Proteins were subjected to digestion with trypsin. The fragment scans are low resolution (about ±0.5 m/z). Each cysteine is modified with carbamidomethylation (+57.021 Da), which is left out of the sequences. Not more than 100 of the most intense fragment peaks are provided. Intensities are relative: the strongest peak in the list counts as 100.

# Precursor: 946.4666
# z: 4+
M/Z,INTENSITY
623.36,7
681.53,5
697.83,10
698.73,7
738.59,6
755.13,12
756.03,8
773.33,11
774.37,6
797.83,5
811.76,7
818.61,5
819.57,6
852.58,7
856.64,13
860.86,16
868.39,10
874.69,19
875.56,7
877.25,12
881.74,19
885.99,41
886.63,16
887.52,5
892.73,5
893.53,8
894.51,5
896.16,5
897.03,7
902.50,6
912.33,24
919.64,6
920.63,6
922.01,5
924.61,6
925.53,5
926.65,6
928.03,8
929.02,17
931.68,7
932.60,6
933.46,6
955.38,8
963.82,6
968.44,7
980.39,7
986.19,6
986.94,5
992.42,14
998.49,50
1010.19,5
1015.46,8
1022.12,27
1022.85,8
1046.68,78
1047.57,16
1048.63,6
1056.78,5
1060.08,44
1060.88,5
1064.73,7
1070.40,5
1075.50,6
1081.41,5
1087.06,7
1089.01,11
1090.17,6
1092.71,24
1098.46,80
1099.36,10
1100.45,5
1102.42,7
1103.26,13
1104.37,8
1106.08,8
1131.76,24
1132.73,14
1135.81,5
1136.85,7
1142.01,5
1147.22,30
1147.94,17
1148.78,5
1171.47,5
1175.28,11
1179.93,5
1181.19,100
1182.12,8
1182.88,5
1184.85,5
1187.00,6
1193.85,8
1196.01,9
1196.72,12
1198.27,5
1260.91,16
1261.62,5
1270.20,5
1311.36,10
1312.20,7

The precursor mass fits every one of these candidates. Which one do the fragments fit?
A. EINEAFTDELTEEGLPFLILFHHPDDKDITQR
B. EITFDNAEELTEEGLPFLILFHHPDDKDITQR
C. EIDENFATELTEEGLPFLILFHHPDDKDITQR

Answer: B

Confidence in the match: 99%
Assigned peaks:
* 1046.68 = y17++
* 1103.26 = y18++
* 1131.76 = y19++
* 1196.01 = y20++
* 1260.91 = y21++
* 1311.36 = y22++
* 874.69 = y22+++
* 912.33 = y23+++
* 955.38 = y24+++
* 1022.12 = y26+++
* 1060.08 = y27+++
* 1098.46 = y28+++
* 1147.22 = y29+++
* 1181.19 = y30+++
* 773.33 = b7-H2O
* 885.99 = b16-H2O++
* 755.13 = y12++ or y19+++
* 998.49 = y16++ or y25+++